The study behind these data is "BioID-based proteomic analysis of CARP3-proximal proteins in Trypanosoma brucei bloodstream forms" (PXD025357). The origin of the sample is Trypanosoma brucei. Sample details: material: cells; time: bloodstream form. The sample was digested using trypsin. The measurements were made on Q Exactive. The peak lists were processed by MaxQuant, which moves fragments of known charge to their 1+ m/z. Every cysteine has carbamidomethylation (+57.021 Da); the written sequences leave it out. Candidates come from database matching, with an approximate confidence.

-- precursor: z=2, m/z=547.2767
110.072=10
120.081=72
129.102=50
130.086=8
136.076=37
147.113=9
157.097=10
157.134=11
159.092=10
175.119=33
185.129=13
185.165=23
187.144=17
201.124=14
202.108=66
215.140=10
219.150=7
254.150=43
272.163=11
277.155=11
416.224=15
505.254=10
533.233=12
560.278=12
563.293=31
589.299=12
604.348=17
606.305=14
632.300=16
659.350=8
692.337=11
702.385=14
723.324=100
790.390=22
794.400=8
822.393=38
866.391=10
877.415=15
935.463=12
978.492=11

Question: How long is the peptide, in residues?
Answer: Residues: 10.

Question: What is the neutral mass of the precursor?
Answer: The expression (m/z − 1.00728) × 2 evaluates to 1092.539 Da.

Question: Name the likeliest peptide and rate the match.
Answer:
1. GTLVCFGSPR - 0.99

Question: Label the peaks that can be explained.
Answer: immonium F (120.081); y1 (175.119); internal TL-CO (187.144); internal TL (215.140); b3-H2O (254.150); b3 (272.163); y4 (416.224); y5 (563.293); y6 (723.324); y8 (935.463)

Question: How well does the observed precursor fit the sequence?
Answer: Calculated m/z 547.2766 implies an error of +0.2 ppm.

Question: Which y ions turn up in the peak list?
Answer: y1, y4, y5, y6 and y8.

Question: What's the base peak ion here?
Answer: At m/z 723.324 the ion is y6, which denotes the last 6 residues (CFGSPR), charge 1+.

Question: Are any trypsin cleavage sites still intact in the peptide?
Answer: Zero.